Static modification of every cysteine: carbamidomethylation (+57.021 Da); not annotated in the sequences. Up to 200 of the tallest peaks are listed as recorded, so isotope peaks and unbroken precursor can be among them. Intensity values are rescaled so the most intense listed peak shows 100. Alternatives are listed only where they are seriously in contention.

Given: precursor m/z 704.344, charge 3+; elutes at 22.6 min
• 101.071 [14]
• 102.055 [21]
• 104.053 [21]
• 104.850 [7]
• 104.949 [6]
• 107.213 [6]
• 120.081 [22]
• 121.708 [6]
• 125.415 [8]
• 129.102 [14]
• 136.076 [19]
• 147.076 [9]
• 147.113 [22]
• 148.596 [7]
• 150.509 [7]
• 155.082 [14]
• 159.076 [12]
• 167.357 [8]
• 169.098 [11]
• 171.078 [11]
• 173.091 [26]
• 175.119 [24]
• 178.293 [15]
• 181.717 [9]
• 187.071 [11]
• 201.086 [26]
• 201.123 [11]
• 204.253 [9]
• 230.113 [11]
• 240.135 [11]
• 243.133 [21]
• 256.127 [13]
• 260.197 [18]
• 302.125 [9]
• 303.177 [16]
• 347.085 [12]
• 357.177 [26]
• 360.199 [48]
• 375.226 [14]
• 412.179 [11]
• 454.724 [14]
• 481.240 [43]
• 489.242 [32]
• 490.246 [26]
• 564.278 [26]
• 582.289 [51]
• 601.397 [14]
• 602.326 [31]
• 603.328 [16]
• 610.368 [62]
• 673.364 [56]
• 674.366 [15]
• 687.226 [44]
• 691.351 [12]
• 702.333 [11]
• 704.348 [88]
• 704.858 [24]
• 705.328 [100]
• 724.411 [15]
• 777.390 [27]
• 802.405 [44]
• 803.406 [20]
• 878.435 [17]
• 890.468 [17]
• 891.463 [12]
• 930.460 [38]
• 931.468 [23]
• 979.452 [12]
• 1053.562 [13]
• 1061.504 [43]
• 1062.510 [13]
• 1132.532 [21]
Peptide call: PSATPGAPAASAAMQEALEGAGR
Confidence: high, 99%
Formula: C87H143N27O32S
Share of listed intensity explained: 46%
Cleavages seen: 13 of 22
Species: Xenopus laevis
Measured neutral mass: 2110.010 Da
Order taken from the database: P1-A3, P5-A7, P8-A12, A21-G22
Ions assigned:
m/z 101.071: Imm-Q
m/z 102.055: Imm-E
m/z 104.053: Imm-M
m/z 175.119: y1
m/z 230.113: internal-AAS
m/z 240.135: internal-APA
m/z 256.127: b3
m/z 303.177: y3
m/z 357.177: b4
m/z 360.199: y4
m/z 489.242: y5
m/z 564.278: b7-H2O
m/z 582.289: b7
m/z 602.326: y6
m/z 603.328: y6 isotope
m/z 673.364: y7
m/z 674.366: y7 isotope
m/z 704.348: parent+++
m/z 802.405: y8
m/z 803.406: y8 isotope
m/z 930.460: y9
m/z 931.468: y9 isotope
m/z 1061.504: y10
m/z 1062.510: y10 isotope
m/z 1132.532: y11

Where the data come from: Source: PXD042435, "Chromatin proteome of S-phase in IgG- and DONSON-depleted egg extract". Origin (species): Xenopus laevis. Recorded for this sample: material: egg extract replicating chromatin; fraction: band 05. Cleaved with trypsin. The spectra were recorded on Orbitrap Fusion Lumos.